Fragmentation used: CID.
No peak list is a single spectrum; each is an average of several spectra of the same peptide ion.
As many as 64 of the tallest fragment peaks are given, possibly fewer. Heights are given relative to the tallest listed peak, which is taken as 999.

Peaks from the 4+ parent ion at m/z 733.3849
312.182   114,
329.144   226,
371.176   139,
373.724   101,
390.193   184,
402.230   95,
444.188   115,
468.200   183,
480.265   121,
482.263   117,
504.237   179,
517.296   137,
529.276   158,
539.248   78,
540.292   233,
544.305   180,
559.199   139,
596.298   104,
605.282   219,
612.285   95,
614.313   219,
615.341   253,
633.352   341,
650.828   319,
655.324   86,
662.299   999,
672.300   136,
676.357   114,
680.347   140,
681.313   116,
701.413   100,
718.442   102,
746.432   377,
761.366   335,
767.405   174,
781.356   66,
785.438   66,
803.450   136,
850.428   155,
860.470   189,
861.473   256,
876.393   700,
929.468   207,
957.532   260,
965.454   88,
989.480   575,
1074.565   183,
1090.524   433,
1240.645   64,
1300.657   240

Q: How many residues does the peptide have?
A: Residue count: 28.

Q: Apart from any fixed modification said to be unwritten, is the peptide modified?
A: Yes. To be listed: carbamidomethylation on C15.

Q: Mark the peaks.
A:
y6 662.30
y8 876.39
y9 989.48
y10 1090.52
b7 746.43
b6 633.35
y7 761.37
y12^2+ 650.83
b6-H2O 615.34
y12 1300.66
internal PITID 540.29
internal GGVD 329.14
y5 605.28
b9 860.47
y3 390.19
b11 1074.57
b5-H2O 544.31
y4 504.24
b8 803.45
internal PSVC(+57.02) 444.19
internal PIT 312.18
a7 718.44
b8-H2O 785.44
b13-H2O 1240.65

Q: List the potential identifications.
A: LALYTALGGVDPSVC(+57.02)LPITIDVGTNNEK
Posterior probability: 0.99
Alternative assignments: none

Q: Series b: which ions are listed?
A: b6, b7, b8, b9 and b11.